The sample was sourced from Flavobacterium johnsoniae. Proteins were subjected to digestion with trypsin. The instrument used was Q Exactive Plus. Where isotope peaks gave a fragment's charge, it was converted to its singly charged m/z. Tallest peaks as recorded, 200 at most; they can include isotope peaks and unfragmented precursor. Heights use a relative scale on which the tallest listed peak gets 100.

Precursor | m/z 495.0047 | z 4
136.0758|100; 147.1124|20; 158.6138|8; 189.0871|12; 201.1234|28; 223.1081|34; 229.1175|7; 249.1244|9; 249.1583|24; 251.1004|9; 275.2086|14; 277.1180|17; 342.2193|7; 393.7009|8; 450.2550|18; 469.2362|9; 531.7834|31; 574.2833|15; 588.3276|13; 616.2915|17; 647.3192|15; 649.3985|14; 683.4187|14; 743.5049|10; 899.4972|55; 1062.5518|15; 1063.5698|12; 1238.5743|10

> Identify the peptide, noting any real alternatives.
- KQETEADLYSYNFLKK (0.99)

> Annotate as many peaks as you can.
y1	147.1124
y2	275.2086
y5	649.3985
y7	899.4972
y7++	450.2550
y8	1062.5518
y8++	531.7834
y9++	588.3276
y14+++	574.2833
b5	616.2915
b4-H2O	469.2362
int. DL-CO	201.1234
int. YS-CO	223.1081
int. DL	229.1175
int. YS	251.1004
imm. Y	136.0758